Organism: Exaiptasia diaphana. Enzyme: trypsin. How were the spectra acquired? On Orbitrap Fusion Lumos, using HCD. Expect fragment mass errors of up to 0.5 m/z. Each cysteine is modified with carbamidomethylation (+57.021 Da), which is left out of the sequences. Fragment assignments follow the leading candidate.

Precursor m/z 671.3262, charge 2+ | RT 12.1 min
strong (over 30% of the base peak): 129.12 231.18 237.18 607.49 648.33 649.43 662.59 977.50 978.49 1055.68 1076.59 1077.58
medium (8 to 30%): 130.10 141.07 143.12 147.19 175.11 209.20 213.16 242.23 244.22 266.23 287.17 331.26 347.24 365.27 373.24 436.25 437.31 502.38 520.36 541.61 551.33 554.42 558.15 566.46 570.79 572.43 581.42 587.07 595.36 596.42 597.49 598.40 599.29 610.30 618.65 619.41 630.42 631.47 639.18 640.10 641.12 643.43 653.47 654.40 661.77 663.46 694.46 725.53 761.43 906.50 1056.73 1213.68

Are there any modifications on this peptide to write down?
No modification to report.

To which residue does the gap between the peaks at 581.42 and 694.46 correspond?
Measured gap 113.04 versus residue mass 113.08: a match to leucine or isoleucine (L/I).

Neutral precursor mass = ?
Evaluating 2 × (m/z − 1.00728) gives 1340.638 Da.

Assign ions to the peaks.
y1-H2O: 129.12
y1: 147.19
b2: 266.23
b3-H2O: 347.24
b3: 365.27
y3: 436.25
y3 iso1: 437.31
y4: 551.33
b5: 581.42
b10^2 or y10-H2O^2: 598.40
y10^2: 607.49
y5: 648.33
y5 iso1: 649.43
p-H2O^2: 662.59
b6: 694.46
y6: 761.43
b8: 906.50
y8: 977.50
y8 iso1: 978.49
y9: 1076.59
y9 iso1: 1077.58
y10: 1213.68

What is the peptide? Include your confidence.
KHVSEIPDCEK (confidence 99%)